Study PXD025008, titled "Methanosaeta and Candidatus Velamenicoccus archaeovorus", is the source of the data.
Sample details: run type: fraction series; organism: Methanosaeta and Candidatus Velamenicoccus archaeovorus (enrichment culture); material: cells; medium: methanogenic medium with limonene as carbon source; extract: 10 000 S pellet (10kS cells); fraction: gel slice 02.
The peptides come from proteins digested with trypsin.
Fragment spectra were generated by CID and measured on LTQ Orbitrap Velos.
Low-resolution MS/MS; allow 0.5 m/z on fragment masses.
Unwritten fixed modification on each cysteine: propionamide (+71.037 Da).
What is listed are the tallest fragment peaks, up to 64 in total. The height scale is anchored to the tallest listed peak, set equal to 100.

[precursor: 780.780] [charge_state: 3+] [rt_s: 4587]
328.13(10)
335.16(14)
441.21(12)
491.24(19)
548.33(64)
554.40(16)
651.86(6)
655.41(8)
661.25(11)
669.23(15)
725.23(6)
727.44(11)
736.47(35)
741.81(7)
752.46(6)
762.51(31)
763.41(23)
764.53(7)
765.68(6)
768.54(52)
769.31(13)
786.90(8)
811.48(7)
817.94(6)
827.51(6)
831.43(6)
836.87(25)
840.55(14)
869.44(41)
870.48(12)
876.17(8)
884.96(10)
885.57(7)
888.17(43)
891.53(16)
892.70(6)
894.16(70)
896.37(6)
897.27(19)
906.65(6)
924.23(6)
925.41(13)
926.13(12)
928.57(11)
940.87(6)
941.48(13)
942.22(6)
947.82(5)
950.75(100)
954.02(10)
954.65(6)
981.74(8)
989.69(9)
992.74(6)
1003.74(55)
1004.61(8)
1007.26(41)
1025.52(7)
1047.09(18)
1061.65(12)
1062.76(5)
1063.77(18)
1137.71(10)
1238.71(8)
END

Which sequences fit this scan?
1) DVLLLDVTPLSLGIETLGGVSTK | near certain

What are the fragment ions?
- b3, 328.13
- y3, 335.16
- b4, 441.21
- y5, 491.24
- y6, 548.33
- b5, 554.40
- y7, 661.25
- b13²⁺ or b6, 669.23
- y15-H2O²⁺, 727.44
- y15²⁺, 736.47
- y8, 762.51
- b7, 768.54
- y16²⁺, 786.90
- y17-H2O²⁺, 827.51
- y17²⁺, 836.87
- b16²⁺, 840.55
- b8, 869.44
- b8 iso1, 870.48
- b17-H2O²⁺, 888.17
- y9, 891.53
- y9 iso1, 892.70
- y18²⁺, 894.16
- b17²⁺, 897.27
- b18²⁺, 925.41
- y19²⁺, 950.75
- b19²⁺, 954.02
- b20²⁺, 1003.74
- y20²⁺, 1007.26
- b21²⁺, 1047.09
- y11, 1061.65
- y11 iso1, 1062.76
- y21²⁺, 1063.77

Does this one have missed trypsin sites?
Count: 0.